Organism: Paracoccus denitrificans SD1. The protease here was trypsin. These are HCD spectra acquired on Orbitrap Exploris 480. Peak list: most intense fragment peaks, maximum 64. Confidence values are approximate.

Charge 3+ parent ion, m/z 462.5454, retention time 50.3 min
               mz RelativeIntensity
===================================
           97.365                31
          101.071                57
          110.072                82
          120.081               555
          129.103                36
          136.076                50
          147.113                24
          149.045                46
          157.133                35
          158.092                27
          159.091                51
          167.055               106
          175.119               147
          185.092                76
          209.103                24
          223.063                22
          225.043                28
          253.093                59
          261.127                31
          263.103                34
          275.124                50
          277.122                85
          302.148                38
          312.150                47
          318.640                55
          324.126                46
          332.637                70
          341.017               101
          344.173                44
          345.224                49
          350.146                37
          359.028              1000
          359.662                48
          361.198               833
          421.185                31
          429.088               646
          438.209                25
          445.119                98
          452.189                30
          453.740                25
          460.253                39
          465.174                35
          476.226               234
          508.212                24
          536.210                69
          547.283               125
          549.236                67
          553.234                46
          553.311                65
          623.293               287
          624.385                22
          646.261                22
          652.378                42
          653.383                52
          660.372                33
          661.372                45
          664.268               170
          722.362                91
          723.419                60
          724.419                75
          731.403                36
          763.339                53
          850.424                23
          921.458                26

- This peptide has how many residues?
  It has 11 residues.

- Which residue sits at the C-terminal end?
  That is arginine (R).

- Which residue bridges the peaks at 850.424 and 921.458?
  The spacing comes out at 71.034. That corresponds to alanine (A), residue mass 71.037.

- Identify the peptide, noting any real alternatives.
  {"DPDHAQVFDWR": "99%"}

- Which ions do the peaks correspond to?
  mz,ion
175.119,y1
361.198,y2
476.226,y3
623.293,y4
312.150,y4++
722.362,y5
850.424,y6
921.458,y7
465.174,b4
536.210,b5
664.268,b6
332.637,b6++
763.339,b7
158.092,y1-NH3
344.173,y2-NH3
646.261,b6-H2O
324.126,b6-NH3++
185.092,a2
508.212,a5
209.103,int(HA)
253.093,int(DH)
263.103,int(FD)
350.146,int(PDH)
421.185,int(PDHA)
452.189,int(DHAQ)
101.071,immonium Q
110.072,immonium H
120.081,immonium F
159.091,immonium W

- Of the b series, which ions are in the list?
  b4, b5, b6 and b7.

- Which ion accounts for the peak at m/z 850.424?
  m/z: 850.424 | Ion: y6 | Description: the last 6 residues (QVFDWR), charge 1+

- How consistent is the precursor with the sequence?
  Since the calculated m/z is 462.5459, the error works out to -1.2 ppm.